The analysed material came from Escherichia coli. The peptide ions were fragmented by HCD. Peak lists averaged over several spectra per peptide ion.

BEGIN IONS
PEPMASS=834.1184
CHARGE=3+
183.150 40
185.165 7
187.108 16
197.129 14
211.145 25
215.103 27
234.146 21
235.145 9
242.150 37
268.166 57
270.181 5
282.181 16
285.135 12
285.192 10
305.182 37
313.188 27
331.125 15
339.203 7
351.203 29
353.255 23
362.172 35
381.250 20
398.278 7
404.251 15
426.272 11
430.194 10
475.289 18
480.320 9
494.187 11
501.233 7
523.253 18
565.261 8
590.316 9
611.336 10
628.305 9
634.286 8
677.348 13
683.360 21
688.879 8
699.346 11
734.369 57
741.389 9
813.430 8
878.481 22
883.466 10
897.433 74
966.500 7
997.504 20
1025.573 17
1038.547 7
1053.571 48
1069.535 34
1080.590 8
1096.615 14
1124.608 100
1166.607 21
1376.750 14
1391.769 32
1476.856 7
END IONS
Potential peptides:
  GALALVERNEAPLGIVYGSDAVASK 99%
PTMs: none; Matched intensity: 66%; Protein: Molybdate-binding protein ModA (modA, P37329); Protein positions: 178-202; Stretches of unproven order: G1-L3, V6-E10, I15-V16, S24-K25
What each peak is: 183.15: int PL-CO | 211.15: int PL | 234.15: y2 | 242.15: b3 | 268.17: int PLG | 270.18: int GIV | 282.18: int APL | 285.19: a4 | 305.18: y3 | 313.19: b4 | 331.13: int GSDA | 339.20: int APLG | 381.25: int PLGI | 398.28: a5 | 404.25: y4 | 426.27: b5 | 475.29: y5 | 480.32: int PLGIV | 590.32: y6 | 611.34: b12^2+ | 677.35: y7 | 688.88: y14^2+ | 734.37: y8 | 897.43: y9 | 1025.57: a10 | 1053.57: b10 | 1096.62: a11 | 1124.61: b11 | 1166.61: y12 | 1376.75: y14 | 1391.77: b14